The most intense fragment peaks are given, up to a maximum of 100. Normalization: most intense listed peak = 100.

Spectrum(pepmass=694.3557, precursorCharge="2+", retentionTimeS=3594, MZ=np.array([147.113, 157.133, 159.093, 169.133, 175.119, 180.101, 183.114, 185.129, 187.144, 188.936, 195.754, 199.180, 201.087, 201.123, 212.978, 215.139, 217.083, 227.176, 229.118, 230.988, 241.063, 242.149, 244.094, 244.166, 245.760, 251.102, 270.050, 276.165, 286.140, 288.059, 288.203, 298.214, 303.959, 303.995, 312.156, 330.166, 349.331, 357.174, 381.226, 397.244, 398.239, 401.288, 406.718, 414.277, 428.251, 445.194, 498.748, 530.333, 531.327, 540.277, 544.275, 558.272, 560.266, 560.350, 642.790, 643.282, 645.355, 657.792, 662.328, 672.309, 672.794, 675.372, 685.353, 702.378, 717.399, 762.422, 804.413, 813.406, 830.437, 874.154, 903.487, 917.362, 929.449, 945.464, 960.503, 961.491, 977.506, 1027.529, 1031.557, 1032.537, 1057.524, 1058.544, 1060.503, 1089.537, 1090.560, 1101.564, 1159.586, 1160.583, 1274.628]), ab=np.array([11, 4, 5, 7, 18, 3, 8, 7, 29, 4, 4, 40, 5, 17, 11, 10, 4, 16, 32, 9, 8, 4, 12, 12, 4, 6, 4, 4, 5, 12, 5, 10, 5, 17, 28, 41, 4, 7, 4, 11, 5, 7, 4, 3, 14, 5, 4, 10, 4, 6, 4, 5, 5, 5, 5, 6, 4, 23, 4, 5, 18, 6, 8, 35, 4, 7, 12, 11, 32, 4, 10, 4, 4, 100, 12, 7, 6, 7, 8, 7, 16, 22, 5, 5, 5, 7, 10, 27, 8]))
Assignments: 175.119: y(1)+, 288.203: y(2)+, 401.288: y(3)+, 530.333: y(4)+, 645.355: y(5)+, 702.378: y(6)+, 830.437: y(7)+, 945.464: y(8)+, 1058.544: y(9)+, 1159.586: y(10)+, 1274.628: y(11)+, 229.118: b(2)+, 330.166: b(3)+, 558.272: b(5)+, 813.406: y(7)-NH3+, 406.718: y(7)-H2O++, 312.156: b(3)-H2O+, 201.123: a(2)+, 685.353: prec-H2O++, 187.144: int TI-CO, 215.139: int TI, 217.083: int DT, 244.094: int DQ, 357.174: int IDQ, 445.194: int DTID
Candidate peptides:
  LDTIDQGDELIR [99%]
PTMs: none
Chemical formula: C58H98N16O23
Monoisotopic mass: 1386.6991 Da
Precursor mass error: -1.6 ppm
Explained intensity: 47%
Order not fixed by the main ion series: none
Probable second peptide in the scan: LIAEEGVDSLNVK [z=2] - 147.113: y(1)+, 227.176: b(2)+, 298.214: b(3)+, 675.372: y(6)+, 960.503: y(9)+, 1027.529: b(10)+, 1089.537: y(10)+, 1160.583: y(11)+

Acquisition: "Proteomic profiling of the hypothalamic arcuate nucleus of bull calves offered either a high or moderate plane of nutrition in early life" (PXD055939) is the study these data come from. Sample origin: Bos taurus. Sample conditions: material: hypothalamic arcuate nucleus. Enzyme: trypsin. Acquisition details: instrument Q Exactive HF, fragmentation HCD.